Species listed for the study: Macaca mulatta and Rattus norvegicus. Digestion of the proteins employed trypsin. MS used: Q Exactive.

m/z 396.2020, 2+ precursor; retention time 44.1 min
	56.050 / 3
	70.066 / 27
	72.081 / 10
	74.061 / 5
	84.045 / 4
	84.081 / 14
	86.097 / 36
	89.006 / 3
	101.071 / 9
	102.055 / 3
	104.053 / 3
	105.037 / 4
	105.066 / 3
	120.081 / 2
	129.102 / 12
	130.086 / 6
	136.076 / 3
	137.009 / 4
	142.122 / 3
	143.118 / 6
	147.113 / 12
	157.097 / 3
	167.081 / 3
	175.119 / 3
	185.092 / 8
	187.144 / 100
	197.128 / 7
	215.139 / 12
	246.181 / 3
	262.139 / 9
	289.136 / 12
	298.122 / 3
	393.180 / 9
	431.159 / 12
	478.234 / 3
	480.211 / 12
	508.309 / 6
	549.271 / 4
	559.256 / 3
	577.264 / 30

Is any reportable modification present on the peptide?
No, there is none to report.

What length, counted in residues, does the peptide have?
Peptide length = 7 residues.

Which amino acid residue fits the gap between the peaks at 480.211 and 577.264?
The match is proline (P): gap 97.053, residue mass 97.053.

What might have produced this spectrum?
TLPSMDK
Confidence: confident
Lower-ranked matches: -

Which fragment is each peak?
187.144 [a2] | 86.097 [Imm-L/I] | 577.264 [y5] | 70.066 [Imm-P] | 84.081 [Imm-K-NH3] | 215.139 [b2] | 129.102 [y1-H2O] | 480.211 [y4] | 147.113 [y1] | 289.136 [y5^2] | 431.159 [int. PSMD] | 262.139 [y2] | 393.180 [y3] | 185.092 [int. PS] | 197.128 [b2-H2O] | 130.086 [y1-NH3] | 74.061 [a1] | 157.097 [int. PS-CO] | 104.053 [Imm-M] | 167.081 [int. PS-H2O] | 559.256 [y5-H2O]

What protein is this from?
Synergin gamma (SYNRG, A0A1D5RGZ9, Macaca mulatta), residues 594 to 600; the same sequence is also encoded elsewhere (other genes: 1).